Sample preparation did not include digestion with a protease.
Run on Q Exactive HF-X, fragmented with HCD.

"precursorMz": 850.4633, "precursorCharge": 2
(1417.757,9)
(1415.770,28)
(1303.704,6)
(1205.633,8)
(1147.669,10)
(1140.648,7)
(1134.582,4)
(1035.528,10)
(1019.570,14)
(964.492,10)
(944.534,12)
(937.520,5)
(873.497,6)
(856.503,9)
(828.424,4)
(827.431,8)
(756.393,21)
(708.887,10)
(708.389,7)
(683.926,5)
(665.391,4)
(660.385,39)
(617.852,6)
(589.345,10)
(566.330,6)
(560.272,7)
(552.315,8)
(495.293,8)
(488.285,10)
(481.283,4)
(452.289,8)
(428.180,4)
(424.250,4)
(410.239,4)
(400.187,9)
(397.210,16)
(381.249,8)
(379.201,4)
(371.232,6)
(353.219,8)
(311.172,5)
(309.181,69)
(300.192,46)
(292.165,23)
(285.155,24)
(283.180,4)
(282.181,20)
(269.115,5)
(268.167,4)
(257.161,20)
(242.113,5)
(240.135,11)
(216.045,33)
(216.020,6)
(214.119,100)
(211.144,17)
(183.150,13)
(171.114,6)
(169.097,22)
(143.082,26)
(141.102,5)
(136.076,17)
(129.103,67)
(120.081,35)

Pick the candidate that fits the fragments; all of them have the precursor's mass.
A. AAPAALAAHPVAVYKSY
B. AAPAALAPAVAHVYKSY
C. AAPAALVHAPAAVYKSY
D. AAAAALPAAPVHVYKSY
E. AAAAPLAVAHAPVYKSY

Answer: E

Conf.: 99%
Fragment matches: 269.115: y2+, 397.210: y3+, 560.272: y4+, 756.393: y6+, 827.431: y7+, 964.492: y8+, 1035.528: y9+, 1205.633: y11+, 1415.770: y13+, 708.389: y13++, 143.082: b2+, 214.119: b3+, 285.155: b4+, 495.293: b6+, 566.330: b7+, 873.497: b10+, 944.534: b11+, 1140.648: b13+, 379.201: y3-H2O+, 257.161: a4+, 240.135: internal-AAP, 268.167: internal-APV, 282.181: internal-APL, 311.172: internal-AAAP, 353.219: internal-AAPL, 381.249: internal-PLAV, 452.289: internal-PLAVA, 488.285: internal-PVYK, 589.345: internal-PLAVAH, 136.076: imm Y, 708.887: y13++ isotope